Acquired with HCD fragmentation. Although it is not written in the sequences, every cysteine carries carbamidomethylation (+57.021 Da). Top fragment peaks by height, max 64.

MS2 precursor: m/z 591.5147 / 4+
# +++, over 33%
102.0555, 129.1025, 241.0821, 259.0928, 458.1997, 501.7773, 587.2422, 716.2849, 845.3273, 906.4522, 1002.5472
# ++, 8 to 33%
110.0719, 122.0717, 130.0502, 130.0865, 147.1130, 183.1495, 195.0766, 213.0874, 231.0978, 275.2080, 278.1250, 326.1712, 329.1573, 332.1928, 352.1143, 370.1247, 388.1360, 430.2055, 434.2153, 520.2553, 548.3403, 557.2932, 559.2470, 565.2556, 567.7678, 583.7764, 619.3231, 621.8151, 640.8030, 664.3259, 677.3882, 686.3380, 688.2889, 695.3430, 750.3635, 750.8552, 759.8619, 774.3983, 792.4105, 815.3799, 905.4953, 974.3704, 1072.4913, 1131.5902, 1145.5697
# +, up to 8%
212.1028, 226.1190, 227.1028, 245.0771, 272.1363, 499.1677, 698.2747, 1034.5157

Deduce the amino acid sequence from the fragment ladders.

The uncharged mass of the precursor at m/z 591.5147 (4+) is 2362.030 Da.

y series, reading in from the C-terminus, initial value water plus a proton (19.018):
y1 147.1130: +128.0952 = K
y2 275.2080: +128.0950 = K
y? 548.3403: +273.1323 = tentatively C(+57.02) + L/I, order unknown
y? 677.3882: +129.0479 = E
y? 792.4105: +115.0223 = D
y? 905.4953: +113.0848 = L/I
y? 1002.5472: +97.0519 = P
y? 1131.5902: +129.0430 = E
From the last y ion to the intact peptide (MH+): 1231.45 = an unassigned stretch

From a start of one proton (1.007), the b ions read from the N-terminal end:
b2 272.1363: +271.1290 = tentatively D + R, order unknown
b3 329.1573: +57.0210 = G
b4 458.1997: +129.0424 = E
b5 587.2422: +129.0425 = E
b6 716.2849: +129.0427 = E
b7 845.3273: +129.0424 = E
b8 974.3704: +129.0431 = E

Across the two ladders, b 974.3704 to the complement of y 1131.5902: 258.08 = perhaps E + E

The steps fix [gap 271.1290]GEEEEE[gap 258.08]EPLDE[gap 273.1323]KK, where a mass stands for residues that they leave open. Mass does not tell L from I, so L stands for either.

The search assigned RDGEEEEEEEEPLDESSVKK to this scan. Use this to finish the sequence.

RD accounts for the 271.1290 gap (calc. 271.128).
EE accounts for the 258.08 gap (calc. 258.085).
SSV accounts for the 273.1323 gap (calc. 273.132).
Peptide mass: 2362.030 Da (calculated).

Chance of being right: 0.99
Assignments:
immonium E	102.06
y1-H2O	129.10
y1-NH3	130.09
y1	147.11
internal EP	227.10
internal EE-CO	231.10
internal EE-H2O	241.08
internal DE	245.08
internal EE	259.09
b2	272.14
y2	275.21
internal PLD	326.17
b3	329.16
internal EEE-H2O	370.12
internal EEE	388.14
a4	430.21
b4	458.20
y9++	501.78
y5	548.34
y10-H2O++	557.29
a5	559.25
b5	587.24
y11-H2O++	621.82
y6	677.39
y12-H2O++	686.34
a6	688.29
y12++	695.34
b6-H2O	698.27
b6	716.28
y13-H2O++	750.86
y13++	759.86
y7-H2O	774.40
y7	792.41
y14-H2O++	815.38
b7	845.33
y8	905.50
b8	974.37
y9	1002.55
y10	1131.59